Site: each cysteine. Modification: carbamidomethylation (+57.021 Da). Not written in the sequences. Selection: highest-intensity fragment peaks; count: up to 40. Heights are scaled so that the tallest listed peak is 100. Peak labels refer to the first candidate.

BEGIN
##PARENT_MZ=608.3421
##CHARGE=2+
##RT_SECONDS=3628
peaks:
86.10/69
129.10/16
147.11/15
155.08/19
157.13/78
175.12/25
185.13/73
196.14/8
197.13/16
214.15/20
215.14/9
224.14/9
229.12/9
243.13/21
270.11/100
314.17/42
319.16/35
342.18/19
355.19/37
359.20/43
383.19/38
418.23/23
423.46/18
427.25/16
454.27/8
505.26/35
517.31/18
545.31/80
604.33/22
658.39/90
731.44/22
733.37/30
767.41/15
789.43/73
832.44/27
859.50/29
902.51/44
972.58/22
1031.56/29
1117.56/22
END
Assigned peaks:
- y1 +R, 175.12
- y3 +PS, 359.20
- y5 +SV, 545.31
- y6 +L, 658.39
- y7 +M, 789.43
- y8 +L, 902.51
- y9 +E, 1031.56
- b2 +AL, 185.13
- b3 +E, 314.17
- b4 +L, 427.25
- y3-NH3, 342.18
- a2, 157.13
- internal VP, 197.13
- internal LE-CO, 215.14
- internal LE, 243.13
- Imm-L/I, 86.10
Proposed sequence: ALELMLSVPSR
Estimated probability: 0.99
Next best: -
Mods: none | Theoretical neutral mass: 1214.6693 Da | Error: +0.3 ppm | Bond coverage: 7 of 10 | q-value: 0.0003 | Species: Drosophila melanogaster | Neutral mass: 1214.670 Da

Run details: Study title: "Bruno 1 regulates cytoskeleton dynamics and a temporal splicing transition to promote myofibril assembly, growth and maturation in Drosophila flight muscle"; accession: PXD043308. The biological source of the sample is Drosophila melanogaster. The sample: material: flight muscle. The digest was prepared with trypsin. Instrument: Q Exactive HF; fragmentation: HCD.